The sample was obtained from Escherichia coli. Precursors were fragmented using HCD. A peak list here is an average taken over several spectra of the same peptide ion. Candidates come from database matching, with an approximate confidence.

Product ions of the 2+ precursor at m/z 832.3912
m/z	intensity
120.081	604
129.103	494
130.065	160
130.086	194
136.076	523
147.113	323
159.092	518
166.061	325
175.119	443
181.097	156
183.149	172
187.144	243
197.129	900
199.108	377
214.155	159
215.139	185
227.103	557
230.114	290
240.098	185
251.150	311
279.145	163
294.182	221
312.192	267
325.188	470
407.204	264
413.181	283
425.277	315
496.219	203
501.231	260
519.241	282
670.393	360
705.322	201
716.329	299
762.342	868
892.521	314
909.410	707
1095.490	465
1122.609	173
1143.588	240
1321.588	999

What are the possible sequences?
LTQPEWFGWS[Formyl]QEK
P(correct): 99%

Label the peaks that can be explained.
immonium F 120.081; y1-18 129.103; y1-17 130.086; y1 147.113; immonium W 159.092; a2 187.144; b2-18 197.129; int. PE-28 199.108; b2 215.139; int. PE 227.103; int. TQ 230.114; b3-18 325.188; int. PEW 413.181; y4-18 501.231; y4 519.241; y5 705.322; y6 762.342; y7 909.410; y8 1095.490; y10 1321.588

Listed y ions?
y1, y4, y5, y6, y7, y8 and y10.